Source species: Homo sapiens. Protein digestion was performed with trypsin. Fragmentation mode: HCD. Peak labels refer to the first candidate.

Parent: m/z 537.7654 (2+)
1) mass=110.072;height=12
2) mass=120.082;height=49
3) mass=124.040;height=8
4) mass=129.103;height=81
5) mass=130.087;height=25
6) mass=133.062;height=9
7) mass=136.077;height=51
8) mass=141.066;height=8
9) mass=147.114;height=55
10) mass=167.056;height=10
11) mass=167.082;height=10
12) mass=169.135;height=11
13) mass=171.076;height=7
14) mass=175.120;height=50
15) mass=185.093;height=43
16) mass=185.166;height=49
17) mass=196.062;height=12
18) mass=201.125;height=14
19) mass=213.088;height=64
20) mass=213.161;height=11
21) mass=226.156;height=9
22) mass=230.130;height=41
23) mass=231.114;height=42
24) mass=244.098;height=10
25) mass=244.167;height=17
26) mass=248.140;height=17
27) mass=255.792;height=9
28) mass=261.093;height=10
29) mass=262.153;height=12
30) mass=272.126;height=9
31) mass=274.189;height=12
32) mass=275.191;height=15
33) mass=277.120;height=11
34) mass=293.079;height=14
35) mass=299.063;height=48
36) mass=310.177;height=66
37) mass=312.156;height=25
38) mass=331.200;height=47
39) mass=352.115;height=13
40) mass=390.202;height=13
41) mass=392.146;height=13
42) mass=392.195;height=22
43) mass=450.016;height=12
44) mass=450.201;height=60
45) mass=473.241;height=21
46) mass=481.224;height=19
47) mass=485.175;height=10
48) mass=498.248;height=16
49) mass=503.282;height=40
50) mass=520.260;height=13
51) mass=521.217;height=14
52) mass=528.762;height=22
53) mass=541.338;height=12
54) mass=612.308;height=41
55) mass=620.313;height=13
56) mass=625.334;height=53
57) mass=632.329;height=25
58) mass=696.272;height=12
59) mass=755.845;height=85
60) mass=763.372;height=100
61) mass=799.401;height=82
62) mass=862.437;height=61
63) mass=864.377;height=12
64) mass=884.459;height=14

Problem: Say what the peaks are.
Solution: 147.114 [y1 +K], 390.202 [y3 +NE], 503.282 [y4 +L], 632.329 [y5 +E], 763.372 [y6 +M], 862.437 [y7 +V], 213.088 [b2 +N[Deamidated]P], 312.156 [b3 +V], 129.103 [y1-H2O], 130.087 [y1-NH3], 196.062 [b2-NH3], 185.093 [a2], 528.762 [parent-H2O++]

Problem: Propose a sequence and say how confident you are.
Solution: N[Deamidated]PVMELNEK
Match confidence: very high, 99%
Could also be: n/a